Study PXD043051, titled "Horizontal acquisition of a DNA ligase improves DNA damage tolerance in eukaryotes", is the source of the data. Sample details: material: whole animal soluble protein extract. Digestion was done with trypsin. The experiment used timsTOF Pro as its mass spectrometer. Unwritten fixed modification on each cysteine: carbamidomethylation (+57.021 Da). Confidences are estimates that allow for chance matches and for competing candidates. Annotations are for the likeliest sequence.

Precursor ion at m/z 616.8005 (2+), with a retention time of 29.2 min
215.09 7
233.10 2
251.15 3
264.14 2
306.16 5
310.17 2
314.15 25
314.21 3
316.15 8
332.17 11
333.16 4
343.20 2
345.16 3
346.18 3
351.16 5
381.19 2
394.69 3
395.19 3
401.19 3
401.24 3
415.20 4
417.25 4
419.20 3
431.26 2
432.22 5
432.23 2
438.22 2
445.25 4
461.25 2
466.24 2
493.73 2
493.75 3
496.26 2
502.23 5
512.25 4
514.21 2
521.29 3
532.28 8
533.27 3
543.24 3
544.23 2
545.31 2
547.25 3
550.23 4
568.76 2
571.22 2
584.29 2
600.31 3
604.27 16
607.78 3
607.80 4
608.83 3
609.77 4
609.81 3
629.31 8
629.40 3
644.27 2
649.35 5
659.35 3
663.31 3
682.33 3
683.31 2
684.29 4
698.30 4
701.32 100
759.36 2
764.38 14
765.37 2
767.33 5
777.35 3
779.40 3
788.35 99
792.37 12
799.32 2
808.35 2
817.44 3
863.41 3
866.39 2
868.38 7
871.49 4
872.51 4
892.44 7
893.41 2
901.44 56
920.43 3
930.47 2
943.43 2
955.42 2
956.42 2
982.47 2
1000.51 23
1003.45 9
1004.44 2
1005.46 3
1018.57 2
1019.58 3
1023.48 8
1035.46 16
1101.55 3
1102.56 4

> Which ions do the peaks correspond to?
[(432.22, "y3"), (547.25, "y4"), (604.27, "y5"), (701.32, "y6"), (351.16, "y6²⁺"), (788.35, "y7"), (394.69, "y7²⁺"), (901.44, "y8"), (1000.51, "y9"), (1101.55, "y10"), (233.10, "b2"), (332.17, "b3"), (445.25, "b4"), (532.28, "b5"), (683.31, "y6-H2O"), (684.29, "y6-NH3"), (215.09, "b2-H2O"), (314.15, "b3-H2O"), (417.25, "a4"), (607.80, "precursor-H2O²⁺"), (314.21, "internal-TVL"), (401.24, "internal-TVLS"), (1102.56, "y10 M+1")]

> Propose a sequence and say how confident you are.
- MTVLSPGDEQR - confident, 99%

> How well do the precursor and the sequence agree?
Calculated m/z 616.8006 implies an error of -0.2 ppm.

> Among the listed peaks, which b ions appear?
b2, b3, b4 and b5.

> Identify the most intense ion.
The annotation at m/z 701.32 is y6, which stands for the last 6 residues (PGDEQR), charge 1+.

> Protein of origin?
Cupin type-1 domain-containing protein (EDS130_LOCUS28412, A0A813WCJ9, Adineta ricciae), residues 272 to 282; number of other genes with the same peptide: 1.